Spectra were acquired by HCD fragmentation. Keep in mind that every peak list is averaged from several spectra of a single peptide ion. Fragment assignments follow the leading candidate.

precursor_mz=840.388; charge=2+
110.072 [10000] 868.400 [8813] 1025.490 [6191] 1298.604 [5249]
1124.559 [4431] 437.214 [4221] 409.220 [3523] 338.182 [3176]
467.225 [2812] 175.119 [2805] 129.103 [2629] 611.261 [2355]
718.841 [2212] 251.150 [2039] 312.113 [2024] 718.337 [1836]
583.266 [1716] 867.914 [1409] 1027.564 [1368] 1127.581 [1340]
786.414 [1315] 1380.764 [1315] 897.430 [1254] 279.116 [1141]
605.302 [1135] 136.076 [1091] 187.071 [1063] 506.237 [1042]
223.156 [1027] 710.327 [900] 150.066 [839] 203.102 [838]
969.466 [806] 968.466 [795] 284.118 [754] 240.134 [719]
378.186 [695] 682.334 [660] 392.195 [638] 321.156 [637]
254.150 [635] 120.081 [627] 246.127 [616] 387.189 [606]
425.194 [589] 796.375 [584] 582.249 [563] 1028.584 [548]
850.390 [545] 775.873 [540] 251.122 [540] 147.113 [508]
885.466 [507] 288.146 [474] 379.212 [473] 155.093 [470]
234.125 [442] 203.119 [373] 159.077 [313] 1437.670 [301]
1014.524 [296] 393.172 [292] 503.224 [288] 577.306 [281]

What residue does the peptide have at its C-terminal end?
That is arginine (R).

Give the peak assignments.
m/z 175.12: y1
m/z 338.18: y2
m/z 467.23: y3
m/z 582.25: y4
m/z 897.43: y7
m/z 968.47: y8
m/z 1025.49: y9
m/z 1124.56: y10
m/z 187.07: b2
m/z 437.21: b4
m/z 321.16: y2-NH3
m/z 159.08: a2
m/z 409.22: a4
m/z 110.07: H immonium
m/z 136.08: Y immonium
m/z 969.47: y8 iso1

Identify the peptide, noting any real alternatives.
GELHC(ox)VGATTLDEYR
Conf.: 0.99
Alternative assignments: n/a

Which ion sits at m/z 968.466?
What appears at m/z 968.466 is y8, namely the last 8 residues (ATTLDEYR), charge 1+.

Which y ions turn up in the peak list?
y1, y2, y3, y4, y7, y8, y9 and y10.